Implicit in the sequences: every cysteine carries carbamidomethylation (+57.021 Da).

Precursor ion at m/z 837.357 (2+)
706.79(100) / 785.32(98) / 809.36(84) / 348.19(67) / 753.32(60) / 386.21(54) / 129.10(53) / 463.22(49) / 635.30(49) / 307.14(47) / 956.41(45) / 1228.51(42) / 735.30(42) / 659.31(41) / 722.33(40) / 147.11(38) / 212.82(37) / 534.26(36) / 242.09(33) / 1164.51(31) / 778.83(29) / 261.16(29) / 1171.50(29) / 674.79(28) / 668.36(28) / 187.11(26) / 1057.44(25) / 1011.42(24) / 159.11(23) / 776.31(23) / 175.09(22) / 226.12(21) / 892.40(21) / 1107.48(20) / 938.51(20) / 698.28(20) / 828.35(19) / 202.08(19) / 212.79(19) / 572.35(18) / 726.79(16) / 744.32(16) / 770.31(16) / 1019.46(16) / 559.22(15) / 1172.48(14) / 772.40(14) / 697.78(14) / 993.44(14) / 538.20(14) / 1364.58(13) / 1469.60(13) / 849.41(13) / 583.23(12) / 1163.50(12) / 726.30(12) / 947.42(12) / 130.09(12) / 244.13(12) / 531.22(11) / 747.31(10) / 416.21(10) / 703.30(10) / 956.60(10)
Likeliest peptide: VSGW(ox)GNTM(ox)SSTADSNK - 75% or none of these - 25%
Observed mass: 1672.699 Da
Peak labels:
y1-H2O: 129.10
y1-NH3: 130.09
y1: 147.11
a2: 159.11
b2: 187.11
int(SN): 202.08
b3-H2O: 226.12
b3: 244.13
y2: 261.16
y3: 348.19
y4: 463.22
y5: 534.26
y6: 635.30
y13-H2O++: 706.79
y7: 722.33
y14-H2O++: 735.30
y14++: 744.32
y15-H2O++: 778.83
y8: 809.36
precursor-H2O++: 828.35
y9-CH4SO: 892.40
y9: 956.41
y10: 1057.44
y11: 1171.50
y12: 1228.51
y14-H2O: 1469.60

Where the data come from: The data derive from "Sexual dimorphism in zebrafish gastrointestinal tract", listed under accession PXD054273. Organism(s): Danio rerio. GI tract homogenized in 1% SDS with sonication; proteins run ~2 cm into 12% SDS-PAGE, in-gel reduction, alkylation and trypsin digestion; peptides extracted with formic acid/acetonitrile; label-free LC-MS/MS on Q Exactive HF. Sample conditions: material: gastrointestinal tract. Peptides were produced with trypsin as the protease. MS2 spectra: HCD, acquired on Q Exactive HF.